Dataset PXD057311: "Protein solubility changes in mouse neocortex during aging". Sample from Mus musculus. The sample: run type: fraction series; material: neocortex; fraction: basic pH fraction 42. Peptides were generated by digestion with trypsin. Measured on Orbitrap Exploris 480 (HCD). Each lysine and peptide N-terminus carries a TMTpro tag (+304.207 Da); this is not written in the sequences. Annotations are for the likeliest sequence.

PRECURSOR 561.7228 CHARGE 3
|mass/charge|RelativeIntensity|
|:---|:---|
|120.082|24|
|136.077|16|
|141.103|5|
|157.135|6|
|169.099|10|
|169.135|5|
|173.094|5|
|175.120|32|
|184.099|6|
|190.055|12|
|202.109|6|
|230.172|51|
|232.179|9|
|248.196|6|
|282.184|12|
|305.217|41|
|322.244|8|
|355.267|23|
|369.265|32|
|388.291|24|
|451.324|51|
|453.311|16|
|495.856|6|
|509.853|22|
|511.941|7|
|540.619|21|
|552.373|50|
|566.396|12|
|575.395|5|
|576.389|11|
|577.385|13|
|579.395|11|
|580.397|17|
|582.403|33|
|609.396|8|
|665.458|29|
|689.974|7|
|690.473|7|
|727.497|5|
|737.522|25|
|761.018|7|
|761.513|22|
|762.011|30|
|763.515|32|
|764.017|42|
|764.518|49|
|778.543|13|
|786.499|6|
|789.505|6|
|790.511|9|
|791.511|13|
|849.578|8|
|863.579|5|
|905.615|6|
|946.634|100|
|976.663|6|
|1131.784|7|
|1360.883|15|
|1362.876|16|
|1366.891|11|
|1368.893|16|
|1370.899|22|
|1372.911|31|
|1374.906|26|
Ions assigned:
* 451.324 = y1+ +K
* 552.373 = y2+ +T
* 665.458 = y3+ +L
* 778.543 = y4+ +L
* 849.578 = y5+ +A
* 946.634 = y6+ +P
* 737.522 = b1+ +K
* 369.265 = b1++
* 905.615 = b3+ +PA
* 453.311 = b3++
* 509.853 = b4++ +L
* 1131.784 = b5+ +L
* 566.396 = b5++
* 761.513 = y4-NH3+
* 282.184 = internal PAL
* 305.217 = cleaved tag
Assignment: KPALLTK
How sure: very high
PTMs: only the fixed ones
Formula: C60[13C]21H142N12[15N]6O18
Precursor error: +11.2 ppm
Matched intensity: 38%
Backbone bonds with an ion: 6 of 6
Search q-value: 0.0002
Protein: E3 ubiquitin-protein ligase SHPRH (Shprh, Q7TPQ3)
Precursor neutral mass: 1682.147 Da
Order not shown by the fragments: none